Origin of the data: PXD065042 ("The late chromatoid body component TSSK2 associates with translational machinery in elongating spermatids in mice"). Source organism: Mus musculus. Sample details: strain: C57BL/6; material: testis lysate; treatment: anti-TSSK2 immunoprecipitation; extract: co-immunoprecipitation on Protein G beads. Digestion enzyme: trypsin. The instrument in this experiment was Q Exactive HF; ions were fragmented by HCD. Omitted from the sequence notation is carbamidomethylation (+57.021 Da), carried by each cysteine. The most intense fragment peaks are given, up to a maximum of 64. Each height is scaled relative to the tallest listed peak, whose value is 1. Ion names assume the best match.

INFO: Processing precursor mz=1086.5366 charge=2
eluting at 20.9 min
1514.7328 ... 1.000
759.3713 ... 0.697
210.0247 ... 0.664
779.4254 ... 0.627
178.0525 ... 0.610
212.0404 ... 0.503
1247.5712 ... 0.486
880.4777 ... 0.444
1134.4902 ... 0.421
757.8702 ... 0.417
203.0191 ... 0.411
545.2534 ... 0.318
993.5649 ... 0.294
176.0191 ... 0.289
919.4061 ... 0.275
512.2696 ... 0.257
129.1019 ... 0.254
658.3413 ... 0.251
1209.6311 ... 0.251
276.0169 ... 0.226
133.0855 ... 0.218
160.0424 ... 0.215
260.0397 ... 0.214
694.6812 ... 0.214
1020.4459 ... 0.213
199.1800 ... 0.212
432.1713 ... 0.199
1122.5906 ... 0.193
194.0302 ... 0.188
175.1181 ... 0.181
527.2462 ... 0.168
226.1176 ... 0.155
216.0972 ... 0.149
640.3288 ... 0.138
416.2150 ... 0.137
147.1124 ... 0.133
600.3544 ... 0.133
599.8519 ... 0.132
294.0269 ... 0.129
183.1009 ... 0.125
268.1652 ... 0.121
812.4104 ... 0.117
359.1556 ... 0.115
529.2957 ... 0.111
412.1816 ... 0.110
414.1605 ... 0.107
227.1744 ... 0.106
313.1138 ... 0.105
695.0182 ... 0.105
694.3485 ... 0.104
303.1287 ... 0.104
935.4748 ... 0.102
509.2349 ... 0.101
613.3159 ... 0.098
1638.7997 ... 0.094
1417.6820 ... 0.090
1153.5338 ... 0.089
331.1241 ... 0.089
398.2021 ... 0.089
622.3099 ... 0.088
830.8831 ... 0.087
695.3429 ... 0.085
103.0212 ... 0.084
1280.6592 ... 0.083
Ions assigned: y(1) = 175.1181; a(2) = 199.1800; SGA internal = 216.0972; b(2) = 227.1744; PGI internal = 268.1652; SSGA internal = 303.1287; b(6) = 529.2957; b(7)-H2O = 640.3288; b(7) = 658.3413; y(14)^2 = 757.8702; y(7) = 759.3713; b(9) = 812.4104; y(8) = 919.4061; y(9) = 1020.4459; y(10) = 1134.4902; y(11) = 1247.5712; y(13) = 1417.6820; y(14) = 1514.7328
Likeliest peptide: LISSGAEPGILNTCPSSNQAR, 99%
Modifications: only the fixed ones | Chemical formula: C89H150N28O33S | Calculated mass: 2171.0641 Da | Mass error: -2.5 ppm | Intensity explained: 35% | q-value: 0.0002 | Source protein: Protein NEDD1 (Nedd1, P33215) | Taxon: Mus musculus